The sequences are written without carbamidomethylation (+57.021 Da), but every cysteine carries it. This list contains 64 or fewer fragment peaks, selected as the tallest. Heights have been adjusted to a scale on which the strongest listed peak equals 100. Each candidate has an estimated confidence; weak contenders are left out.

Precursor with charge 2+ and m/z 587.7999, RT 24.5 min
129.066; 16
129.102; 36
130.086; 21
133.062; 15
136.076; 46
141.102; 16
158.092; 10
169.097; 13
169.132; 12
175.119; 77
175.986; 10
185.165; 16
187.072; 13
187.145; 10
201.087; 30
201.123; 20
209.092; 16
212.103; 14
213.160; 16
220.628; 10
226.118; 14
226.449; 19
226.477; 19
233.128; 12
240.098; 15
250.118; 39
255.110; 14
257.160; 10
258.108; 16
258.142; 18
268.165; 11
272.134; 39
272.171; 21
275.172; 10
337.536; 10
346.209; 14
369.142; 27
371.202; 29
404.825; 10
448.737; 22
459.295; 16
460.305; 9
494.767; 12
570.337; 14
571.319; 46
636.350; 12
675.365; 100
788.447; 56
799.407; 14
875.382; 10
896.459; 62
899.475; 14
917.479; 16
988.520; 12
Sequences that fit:
1) EGAELSELAQK, 0.99
Monoisotopic mass: 1173.5877 Da | Mass error: -2.1 ppm | Share of listed intensity explained: 38% | Bonds covered: 7 of 10 | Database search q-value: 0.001 | Measured neutral mass: 1173.585 Da | Order taken from the database: E1-G2, S6-E7, Q10-K11
Labelled peaks: 675.365 -> y6; 788.447 -> y7; 571.319 -> y5-NH3; 129.102 -> y1-H2O; 369.142 -> b4-H2O; 130.086 -> y1-NH3; 258.142 -> y2-NH3; 917.479 -> y8; 459.295 -> y4; 258.108 -> b3; 240.098 -> b3-H2O; 899.475 -> y8-H2O; 346.209 -> y3; 187.072 -> b2; 494.767 -> y9 2+; 988.520 -> y9; 275.172 -> y2; 257.160 -> y2-H2O

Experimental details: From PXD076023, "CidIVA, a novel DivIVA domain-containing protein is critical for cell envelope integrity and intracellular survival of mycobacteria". Sample conditions: organism: Mycobacterium smegmatis; material: cell lysate immunoprecipitate; treatment: anti-FLAG pull-down; time: 12 h growth. Proteolysis was carried out with trypsin. Instrument and fragmentation method: orbitrap, HCD.